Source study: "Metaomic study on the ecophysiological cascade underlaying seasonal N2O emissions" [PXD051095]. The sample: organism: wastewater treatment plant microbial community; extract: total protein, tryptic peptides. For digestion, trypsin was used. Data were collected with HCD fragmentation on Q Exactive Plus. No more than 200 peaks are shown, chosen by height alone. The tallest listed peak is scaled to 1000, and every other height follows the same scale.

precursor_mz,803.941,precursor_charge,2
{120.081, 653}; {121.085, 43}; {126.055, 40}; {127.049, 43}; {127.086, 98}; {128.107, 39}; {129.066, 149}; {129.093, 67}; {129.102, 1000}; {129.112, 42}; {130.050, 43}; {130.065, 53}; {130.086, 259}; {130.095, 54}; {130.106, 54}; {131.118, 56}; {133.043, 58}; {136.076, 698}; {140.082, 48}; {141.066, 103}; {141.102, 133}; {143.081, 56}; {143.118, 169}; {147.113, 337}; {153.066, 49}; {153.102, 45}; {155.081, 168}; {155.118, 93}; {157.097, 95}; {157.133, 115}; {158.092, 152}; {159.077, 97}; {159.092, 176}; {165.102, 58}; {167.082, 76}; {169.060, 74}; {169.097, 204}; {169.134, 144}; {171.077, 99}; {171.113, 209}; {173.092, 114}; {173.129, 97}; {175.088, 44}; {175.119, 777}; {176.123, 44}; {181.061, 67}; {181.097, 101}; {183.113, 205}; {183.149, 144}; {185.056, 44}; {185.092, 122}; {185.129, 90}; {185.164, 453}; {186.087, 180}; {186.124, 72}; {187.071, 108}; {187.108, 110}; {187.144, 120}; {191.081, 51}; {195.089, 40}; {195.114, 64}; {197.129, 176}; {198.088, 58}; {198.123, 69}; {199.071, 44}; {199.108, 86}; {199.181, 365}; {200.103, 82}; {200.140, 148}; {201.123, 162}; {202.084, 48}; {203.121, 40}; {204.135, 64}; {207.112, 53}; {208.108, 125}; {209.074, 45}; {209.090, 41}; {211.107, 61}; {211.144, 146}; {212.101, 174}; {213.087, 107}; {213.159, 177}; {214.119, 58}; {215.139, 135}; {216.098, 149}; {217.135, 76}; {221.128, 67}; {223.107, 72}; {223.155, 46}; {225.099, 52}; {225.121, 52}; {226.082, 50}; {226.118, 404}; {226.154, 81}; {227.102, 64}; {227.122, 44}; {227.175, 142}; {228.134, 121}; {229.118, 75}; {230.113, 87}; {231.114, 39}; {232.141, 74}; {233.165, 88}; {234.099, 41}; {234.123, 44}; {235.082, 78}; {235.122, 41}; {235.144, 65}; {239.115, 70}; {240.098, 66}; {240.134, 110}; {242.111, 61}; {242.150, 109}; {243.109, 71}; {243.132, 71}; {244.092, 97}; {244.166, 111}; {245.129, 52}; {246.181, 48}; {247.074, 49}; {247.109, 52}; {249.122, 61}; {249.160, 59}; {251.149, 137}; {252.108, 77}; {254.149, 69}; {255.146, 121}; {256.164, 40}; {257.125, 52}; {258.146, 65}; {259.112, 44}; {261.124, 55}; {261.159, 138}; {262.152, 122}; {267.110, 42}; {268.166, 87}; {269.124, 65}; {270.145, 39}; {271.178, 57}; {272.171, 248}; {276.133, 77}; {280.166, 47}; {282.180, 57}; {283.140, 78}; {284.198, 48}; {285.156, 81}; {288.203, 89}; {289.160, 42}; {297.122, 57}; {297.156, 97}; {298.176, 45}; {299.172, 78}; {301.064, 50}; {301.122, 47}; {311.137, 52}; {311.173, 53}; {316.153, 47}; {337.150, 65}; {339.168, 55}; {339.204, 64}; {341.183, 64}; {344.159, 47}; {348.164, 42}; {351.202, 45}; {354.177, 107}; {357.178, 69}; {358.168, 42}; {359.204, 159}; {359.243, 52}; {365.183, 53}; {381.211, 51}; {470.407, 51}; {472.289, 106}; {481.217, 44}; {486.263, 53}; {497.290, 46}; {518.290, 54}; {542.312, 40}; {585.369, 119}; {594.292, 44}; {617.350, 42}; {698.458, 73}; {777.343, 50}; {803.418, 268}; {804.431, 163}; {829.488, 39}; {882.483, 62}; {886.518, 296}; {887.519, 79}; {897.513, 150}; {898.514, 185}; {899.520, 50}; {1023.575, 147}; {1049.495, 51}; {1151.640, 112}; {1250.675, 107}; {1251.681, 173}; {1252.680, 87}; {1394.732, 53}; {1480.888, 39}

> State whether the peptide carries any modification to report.
No, nothing to report.

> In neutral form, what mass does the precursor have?
1605.867 Da, calculated as (m/z − 1.00728) × 2.

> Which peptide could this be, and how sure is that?
VLGGEGAHGMLILSPR (confident)

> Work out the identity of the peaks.
y1: 175.119
y2: 272.171
y3: 359.204
y4: 472.289
y5: 585.369
y6: 698.458
y7: 829.488
y8: 886.518
y9: 1023.575
y11: 1151.640
y14: 1394.732
b2: 213.159
y1-NH3: 158.092
y2-NH3: 255.146
a2: 185.164
imm R: 129.112
y1 iso1: 176.123
y8 iso1: 887.519

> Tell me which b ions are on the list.
b2.